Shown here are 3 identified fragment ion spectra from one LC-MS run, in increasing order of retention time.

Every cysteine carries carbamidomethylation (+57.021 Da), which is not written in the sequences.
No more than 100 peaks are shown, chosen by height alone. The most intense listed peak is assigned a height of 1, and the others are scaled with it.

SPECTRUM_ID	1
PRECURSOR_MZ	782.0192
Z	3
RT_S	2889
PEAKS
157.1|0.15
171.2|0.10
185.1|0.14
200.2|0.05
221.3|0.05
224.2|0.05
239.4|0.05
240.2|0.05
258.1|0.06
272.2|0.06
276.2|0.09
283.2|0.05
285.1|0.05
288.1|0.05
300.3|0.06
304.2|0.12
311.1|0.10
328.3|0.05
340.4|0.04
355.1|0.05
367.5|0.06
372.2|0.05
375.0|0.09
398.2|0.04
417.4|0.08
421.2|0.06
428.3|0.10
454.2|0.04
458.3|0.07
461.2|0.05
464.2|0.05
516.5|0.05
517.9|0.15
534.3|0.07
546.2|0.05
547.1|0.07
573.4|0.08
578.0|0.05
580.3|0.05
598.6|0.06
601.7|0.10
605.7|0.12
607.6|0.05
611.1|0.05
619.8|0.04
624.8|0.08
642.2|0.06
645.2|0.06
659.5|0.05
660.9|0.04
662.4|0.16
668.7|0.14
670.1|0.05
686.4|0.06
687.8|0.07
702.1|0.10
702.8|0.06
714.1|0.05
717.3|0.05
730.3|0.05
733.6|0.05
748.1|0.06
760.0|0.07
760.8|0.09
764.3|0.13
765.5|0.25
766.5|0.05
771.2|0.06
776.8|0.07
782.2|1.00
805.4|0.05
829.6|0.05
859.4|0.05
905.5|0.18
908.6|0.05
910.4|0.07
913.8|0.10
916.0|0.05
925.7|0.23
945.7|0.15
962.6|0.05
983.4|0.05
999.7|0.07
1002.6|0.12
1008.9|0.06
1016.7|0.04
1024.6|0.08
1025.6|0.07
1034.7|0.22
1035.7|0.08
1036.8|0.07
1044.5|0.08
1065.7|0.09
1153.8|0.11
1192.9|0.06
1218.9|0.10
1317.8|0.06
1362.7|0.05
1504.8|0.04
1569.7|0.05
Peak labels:
- y2 +TR, 276.2
- y6, 668.7
- y7 +P, 765.5
- y8 +C, 925.7
- y9 +V, 1024.6
- y10 +E, 1153.8
- y13++ +AAH, 717.3
- y15+++ +M(ox)H, 573.4
- y16+++ +L, 611.1
- y18++ +EG, 1008.9
- y19++ +A, 1044.5
- b4, 458.3
- y8-NH3, 908.6
- y7 iso1, 766.5
Peptide: EQAEGLM(ox)HAAHEVCPYSAATR [almost certain]

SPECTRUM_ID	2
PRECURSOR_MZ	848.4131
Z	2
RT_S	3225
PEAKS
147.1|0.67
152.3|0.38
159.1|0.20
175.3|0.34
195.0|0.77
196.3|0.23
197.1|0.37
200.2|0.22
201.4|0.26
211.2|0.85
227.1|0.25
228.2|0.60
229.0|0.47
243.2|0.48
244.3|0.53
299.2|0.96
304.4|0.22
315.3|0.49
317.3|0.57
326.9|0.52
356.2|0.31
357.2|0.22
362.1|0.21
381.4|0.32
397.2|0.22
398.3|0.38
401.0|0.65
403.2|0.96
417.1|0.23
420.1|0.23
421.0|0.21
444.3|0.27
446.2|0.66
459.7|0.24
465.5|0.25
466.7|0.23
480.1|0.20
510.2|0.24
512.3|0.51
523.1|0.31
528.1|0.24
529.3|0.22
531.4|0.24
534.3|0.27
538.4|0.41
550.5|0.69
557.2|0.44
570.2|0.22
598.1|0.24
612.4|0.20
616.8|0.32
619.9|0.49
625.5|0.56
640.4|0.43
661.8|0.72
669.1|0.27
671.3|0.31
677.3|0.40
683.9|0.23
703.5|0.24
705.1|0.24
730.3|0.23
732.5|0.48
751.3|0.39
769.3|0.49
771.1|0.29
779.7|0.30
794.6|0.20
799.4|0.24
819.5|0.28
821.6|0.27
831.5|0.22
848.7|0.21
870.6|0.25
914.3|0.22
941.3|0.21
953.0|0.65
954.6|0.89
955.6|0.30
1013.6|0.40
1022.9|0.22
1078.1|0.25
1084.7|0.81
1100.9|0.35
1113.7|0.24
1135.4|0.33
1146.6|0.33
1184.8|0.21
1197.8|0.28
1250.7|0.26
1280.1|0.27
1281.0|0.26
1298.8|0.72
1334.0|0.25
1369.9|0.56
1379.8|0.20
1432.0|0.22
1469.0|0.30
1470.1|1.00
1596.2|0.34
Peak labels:
- y1 +R, 175.3
- y4 +TGL, 446.2
- y8, 954.6
- y11 +DTQ, 1298.8
- y13 +AV, 1469.0
- b2 +VQ, 228.2
- b3 +A, 299.2
- b4 +V, 398.3
- b11, 1250.7
- y12-H2O, 1379.8
- b2-NH3, 211.2
- a2, 200.2
- y8 iso1, 955.6
Peptide: VQAVDTQYSEETGLR [highly likely]

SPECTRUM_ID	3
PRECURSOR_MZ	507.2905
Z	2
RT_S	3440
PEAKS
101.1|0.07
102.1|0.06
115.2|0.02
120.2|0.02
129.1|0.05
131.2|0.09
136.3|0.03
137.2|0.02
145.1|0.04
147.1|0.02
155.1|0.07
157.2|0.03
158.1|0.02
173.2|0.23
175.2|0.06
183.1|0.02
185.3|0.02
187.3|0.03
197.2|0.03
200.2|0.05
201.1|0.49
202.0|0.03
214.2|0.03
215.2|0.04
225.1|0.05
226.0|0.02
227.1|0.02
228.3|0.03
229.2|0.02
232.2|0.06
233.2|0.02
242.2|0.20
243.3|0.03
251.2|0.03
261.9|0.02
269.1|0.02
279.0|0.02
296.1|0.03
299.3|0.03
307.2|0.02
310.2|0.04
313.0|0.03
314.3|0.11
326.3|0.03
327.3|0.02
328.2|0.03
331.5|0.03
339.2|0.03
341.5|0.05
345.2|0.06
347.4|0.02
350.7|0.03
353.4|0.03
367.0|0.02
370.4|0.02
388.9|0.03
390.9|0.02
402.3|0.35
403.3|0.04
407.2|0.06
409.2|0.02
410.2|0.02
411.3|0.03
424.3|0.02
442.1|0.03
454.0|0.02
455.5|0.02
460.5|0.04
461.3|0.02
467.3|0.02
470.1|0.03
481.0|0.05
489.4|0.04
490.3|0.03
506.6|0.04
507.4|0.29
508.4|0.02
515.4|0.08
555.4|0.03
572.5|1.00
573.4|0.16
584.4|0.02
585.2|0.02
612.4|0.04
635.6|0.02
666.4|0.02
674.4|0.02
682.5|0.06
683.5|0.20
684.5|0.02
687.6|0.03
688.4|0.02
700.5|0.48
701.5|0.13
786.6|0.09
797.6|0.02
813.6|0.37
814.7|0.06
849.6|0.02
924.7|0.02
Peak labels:
- y1 +R, 175.2
- y2 +G, 232.2
- y3 +L, 345.2
- y4 +G, 402.3
- y5 +L, 515.4
- y6 +G, 572.5
- y7 +Q, 700.5
- y8 +L, 813.6
- b2 +AE, 201.1
- b3 +L, 314.3
- b6 +QGL, 612.4
- y1-H2O, 157.2
- y2-H2O, 214.2
- y2-NH3, 215.2
- y6-NH3, 555.4
- y7-NH3, 683.5
- y9-H2O, 924.7
- b3-H2O, 296.1
- b4-H2O, 424.3
- a2, 173.2
- y4 iso1, 403.3
- y6 iso1, 573.4
- y7-NH3 iso1, 684.5
- y7 iso1, 701.5
- y8 iso1, 814.7
Peptide: AELQGLGLGR [almost certain]

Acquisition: Proteolytic enzyme: trypsin. Frag. method: HCD. Fragments were measured at unit resolution, so match them within 0.5 m/z.